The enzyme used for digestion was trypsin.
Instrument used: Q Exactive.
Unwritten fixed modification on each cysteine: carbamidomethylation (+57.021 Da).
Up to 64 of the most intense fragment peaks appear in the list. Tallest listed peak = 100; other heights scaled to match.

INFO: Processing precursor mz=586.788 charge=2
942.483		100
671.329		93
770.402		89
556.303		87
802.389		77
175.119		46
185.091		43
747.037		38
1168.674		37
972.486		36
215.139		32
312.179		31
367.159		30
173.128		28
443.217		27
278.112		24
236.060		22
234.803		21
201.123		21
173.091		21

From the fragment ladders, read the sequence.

The 2+ precursor at m/z 586.788 corresponds to a neutral mass of 1171.561 Da.

In the y series, reading runs from the C-terminus and begins at water plus a proton (19.018):
y1 175.119: +156.101 = R
y2 312.179: +137.060 = H
y3 443.217: +131.038 = M
y4 556.303: +113.086 = L/I
y5 671.329: +115.026 = D
y6 770.402: +99.073 = V
y8 942.483: +172.081 = possibly A + T (order not shown)
From the final y ion to the full peptide (MH+): 230.09 = possibly E + T (order not shown)

Putting the steps together: <230.09><172.081>VDLMHR. This is not a full sequence. Mass does not tell L from I, so L stands for either.

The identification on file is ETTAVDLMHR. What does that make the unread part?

Gap 230.09 -> ET (230.090)
Gap 172.081 -> TA (172.085)
Its calculated mass is 1171.566 Da, and the precursor gives 1171.561.

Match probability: 99%
Fragment matches: 942.483 is y8; 671.329 is y5; 770.402 is y6; 556.303 is y4; 175.119 is y1; 312.179 is y2; 443.217 is y3; 173.091 is internal TA